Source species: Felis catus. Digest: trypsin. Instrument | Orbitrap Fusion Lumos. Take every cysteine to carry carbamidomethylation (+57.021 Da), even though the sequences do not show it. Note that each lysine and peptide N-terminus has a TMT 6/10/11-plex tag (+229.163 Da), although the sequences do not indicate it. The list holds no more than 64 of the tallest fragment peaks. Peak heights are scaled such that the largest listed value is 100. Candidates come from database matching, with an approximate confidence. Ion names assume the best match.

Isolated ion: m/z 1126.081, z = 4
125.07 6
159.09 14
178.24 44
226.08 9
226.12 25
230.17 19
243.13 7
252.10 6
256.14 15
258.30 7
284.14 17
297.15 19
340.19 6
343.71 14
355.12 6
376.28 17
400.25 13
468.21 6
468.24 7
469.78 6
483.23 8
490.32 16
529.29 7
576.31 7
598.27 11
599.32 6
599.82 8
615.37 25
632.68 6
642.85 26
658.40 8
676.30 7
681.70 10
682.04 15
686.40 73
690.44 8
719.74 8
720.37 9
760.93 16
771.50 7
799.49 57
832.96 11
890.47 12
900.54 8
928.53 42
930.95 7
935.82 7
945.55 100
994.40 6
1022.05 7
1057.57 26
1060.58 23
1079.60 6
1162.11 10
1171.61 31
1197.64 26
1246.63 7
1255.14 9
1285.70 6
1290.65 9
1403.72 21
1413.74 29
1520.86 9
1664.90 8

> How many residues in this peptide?
37 amino acid residues.

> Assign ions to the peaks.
{"159.09": "immonium W", "226.12": "internal-PQ", "230.17": "cleaved tag", "243.13": "internal-IE", "256.14": "internal-PW-CO", "284.14": "internal-PW", "297.15": "internal-PQA", "340.19": "internal-LEP", "376.28": "y1", "483.23": "internal-WPQA", "490.32": "y2", "576.31": "internal-PLLHD", "599.32": "y9^2", "599.82": "y9^2 isotope", "615.37": "b4", "658.40": "a5", "686.40": "b5", "690.44": "y4", "760.93": "y12^2", "799.49": "b6", "832.96": "y14^2", "890.47": "y15^2", "928.53": "b7", "945.55": "y7", "1057.57": "b8", "1060.58": "y8", "1162.11": "y20^2", "1171.61": "b9", "1197.64": "y9", "1246.63": "y21-NH3^2", "1255.14": "y21^2", "1290.65": "y22^2", "1413.74": "b11", "1520.86": "y12", "1664.90": "y14"}

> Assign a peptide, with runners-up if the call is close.
GISQAIEENLEPWPQAWDDSLLN(deam)GSPLLHDPSASINK
ID confidence: firm

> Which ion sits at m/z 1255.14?
You are looking at y21^2 at m/z 1255.14, which corresponds to the last 21 residues (WDDSLLNGSPLLHDPSASINK), charge 2+.